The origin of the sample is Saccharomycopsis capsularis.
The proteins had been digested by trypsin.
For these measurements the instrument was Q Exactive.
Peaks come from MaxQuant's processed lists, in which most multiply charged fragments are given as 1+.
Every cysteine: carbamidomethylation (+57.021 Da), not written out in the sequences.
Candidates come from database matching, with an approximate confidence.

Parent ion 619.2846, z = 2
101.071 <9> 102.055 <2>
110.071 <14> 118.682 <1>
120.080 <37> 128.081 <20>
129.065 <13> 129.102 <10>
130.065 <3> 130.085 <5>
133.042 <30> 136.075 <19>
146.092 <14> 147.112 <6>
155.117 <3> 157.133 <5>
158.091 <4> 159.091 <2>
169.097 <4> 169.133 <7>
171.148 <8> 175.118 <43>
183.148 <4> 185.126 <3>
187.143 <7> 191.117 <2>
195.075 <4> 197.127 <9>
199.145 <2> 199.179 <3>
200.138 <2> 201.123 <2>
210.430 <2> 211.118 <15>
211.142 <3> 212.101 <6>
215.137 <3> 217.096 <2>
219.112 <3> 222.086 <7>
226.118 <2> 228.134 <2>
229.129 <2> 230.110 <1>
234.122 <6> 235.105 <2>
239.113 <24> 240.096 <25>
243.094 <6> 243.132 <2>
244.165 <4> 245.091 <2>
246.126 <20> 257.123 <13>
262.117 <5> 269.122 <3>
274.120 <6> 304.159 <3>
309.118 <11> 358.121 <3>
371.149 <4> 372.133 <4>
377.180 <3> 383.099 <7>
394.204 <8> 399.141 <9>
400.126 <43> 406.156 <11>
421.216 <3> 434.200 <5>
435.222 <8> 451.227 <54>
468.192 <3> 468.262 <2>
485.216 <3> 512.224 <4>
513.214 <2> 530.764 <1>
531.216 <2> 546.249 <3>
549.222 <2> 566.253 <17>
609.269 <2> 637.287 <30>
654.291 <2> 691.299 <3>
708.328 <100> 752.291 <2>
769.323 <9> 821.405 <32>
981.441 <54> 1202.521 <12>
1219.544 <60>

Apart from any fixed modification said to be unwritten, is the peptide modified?
None to report.

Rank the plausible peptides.
QQCIAADFER
How sure: very high
Next best: none close

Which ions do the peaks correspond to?
708.328 y6, 981.441 y8, 451.227 y3, 175.118 y1, 400.126 b3-NH3, 120.080 immonium F, 821.405 y7, 637.287 y5, 133.042 immonium C(cam), 240.096 b2-NH3, 239.113 b2-H2O, 246.126 int. CI-CO, 566.253 y4, 257.123 b2, 399.141 b3-H2O, 769.323 b7-H2O, 101.071 a1, 274.120 int. CI, 434.200 y3-NH3, 157.133 int. IA-CO, 158.091 y1-NH3, 512.224 b4-H2O, 691.299 y6-NH3, 546.249 y9-H2O²⁺, 304.159 y2, 185.126 int. IA, 229.129 a2, 102.055 immonium E, 513.214 b4-NH3, 549.222 y4-NH3

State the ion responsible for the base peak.
The identity of the m/z 708.328 peak is y6: the last 6 residues (AADFER), charge 1+.

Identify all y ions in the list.
y1, y2, y3, y4, y5, y6, y7 and y8.